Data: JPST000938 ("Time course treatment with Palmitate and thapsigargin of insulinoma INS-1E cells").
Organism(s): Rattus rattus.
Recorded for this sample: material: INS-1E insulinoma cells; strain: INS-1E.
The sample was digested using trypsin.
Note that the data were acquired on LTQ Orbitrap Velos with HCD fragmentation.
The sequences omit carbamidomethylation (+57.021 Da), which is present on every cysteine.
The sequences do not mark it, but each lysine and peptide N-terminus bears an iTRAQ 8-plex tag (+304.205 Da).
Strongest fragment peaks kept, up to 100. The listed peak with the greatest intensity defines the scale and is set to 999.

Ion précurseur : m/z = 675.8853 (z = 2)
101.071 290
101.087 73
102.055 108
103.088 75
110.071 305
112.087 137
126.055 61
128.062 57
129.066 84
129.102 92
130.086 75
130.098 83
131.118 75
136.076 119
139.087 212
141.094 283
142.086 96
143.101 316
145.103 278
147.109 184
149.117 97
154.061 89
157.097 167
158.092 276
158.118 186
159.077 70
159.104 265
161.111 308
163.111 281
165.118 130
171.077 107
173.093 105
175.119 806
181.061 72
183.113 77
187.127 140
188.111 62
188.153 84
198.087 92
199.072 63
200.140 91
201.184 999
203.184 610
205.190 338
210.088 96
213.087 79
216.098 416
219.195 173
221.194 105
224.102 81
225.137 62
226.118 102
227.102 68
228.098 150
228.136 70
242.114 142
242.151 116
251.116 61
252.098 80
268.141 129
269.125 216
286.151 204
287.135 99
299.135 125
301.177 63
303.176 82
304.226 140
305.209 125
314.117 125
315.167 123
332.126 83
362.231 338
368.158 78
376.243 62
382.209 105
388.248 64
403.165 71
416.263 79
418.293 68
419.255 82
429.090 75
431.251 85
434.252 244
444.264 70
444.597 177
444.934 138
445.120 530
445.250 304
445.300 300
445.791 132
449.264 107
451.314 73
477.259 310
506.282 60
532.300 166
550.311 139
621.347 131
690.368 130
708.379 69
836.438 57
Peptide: GSTASQVLQR
Certainty: high
Alternative assignments: none found
Modifications: only the fixed ones | Calculated monoisotopic mass: 1349.7570 Da | Error: -0.7 ppm | Bonds covered: 9 of 9 | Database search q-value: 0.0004 | Measured neutral mass: 1349.756 Da | Residues the ladder does not order: none
Ion assignments:
101.071 immonium Q
112.087 immonium R-NH3
158.092 y1-NH3+
175.119 y1+
286.151 y2-NH3+
303.176 y2+
305.209 tag ion
362.231 b1+
416.263 y3+
431.251 b2-H2O+
449.264 b2+
532.300 b3-H2O+
550.311 b3+
621.347 b4+
690.368 b5-H2O+
708.379 b5+
836.438 b6+